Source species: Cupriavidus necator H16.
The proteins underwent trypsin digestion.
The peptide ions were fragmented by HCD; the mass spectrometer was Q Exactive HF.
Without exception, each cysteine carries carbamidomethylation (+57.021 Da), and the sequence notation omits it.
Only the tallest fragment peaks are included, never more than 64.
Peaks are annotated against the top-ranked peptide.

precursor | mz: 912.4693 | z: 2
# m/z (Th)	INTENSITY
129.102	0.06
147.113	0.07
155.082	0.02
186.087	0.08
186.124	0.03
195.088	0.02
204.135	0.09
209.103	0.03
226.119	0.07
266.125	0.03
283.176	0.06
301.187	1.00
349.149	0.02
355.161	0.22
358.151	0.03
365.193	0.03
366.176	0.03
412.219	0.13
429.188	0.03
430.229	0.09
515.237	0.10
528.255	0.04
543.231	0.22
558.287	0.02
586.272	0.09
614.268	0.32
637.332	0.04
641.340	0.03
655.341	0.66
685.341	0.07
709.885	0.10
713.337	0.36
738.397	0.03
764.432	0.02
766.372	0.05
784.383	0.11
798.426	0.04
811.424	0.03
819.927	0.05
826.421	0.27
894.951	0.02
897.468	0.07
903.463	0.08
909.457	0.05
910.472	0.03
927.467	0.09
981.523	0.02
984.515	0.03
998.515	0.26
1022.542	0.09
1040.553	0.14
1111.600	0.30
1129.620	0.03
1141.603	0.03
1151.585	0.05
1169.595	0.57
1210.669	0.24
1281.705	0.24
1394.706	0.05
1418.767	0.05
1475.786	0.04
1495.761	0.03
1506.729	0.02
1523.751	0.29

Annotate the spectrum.
147.113 (y1), 204.135 (y2), 301.187 (y3), 430.229 (y4), 558.287 (y5), 655.341 (y6), 784.383 (y7), 897.468 (y8), 998.515 (y9), 1111.600 (y10), 1210.669 (y11), 1281.705 (y12), 1418.767 (y13), 709.885 (y13^2+), 1475.786 (y14), 738.397 (y14^2+), 819.927 (y15^2+), 186.087 (b2), 349.149 (b3), 543.231 (b5), 614.268 (b6), 713.337 (b7), 826.421 (b8), 927.467 (b9), 1040.553 (b10), 1169.595 (b11), 1394.706 (b13), 1523.751 (b14), 129.102 (y1-H2O), 186.124 (y2-H2O), 283.176 (y3-H2O), 412.219 (y4-H2O), 637.332 (y6-H2O), 766.372 (y7-H2O), 909.457 (b9-H2O), 1022.542 (b10-H2O), 1151.585 (b11-H2O), 1506.729 (b14-NH3), 515.237 (a5), 586.272 (a6), 685.341 (a7), 798.426 (a8), 1141.603 (a11), 1495.761 (a14), 903.463 (precursor-H2O^2+), 155.082 (int PG), 195.088 (int GH), 209.103 (int HA), 226.119 (int PQ), 266.125 (int GHA), 355.161 (int EPQ), 358.151 (int YGH), 365.193 (int GHAV), 429.188 (int YGHA)

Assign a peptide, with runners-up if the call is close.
{"GQYGHAVITLEPQEPGK": 0.99}

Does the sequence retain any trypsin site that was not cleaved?
No site was missed.

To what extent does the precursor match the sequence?
theoretical_mz=912.4680; error=+1.5 ppm.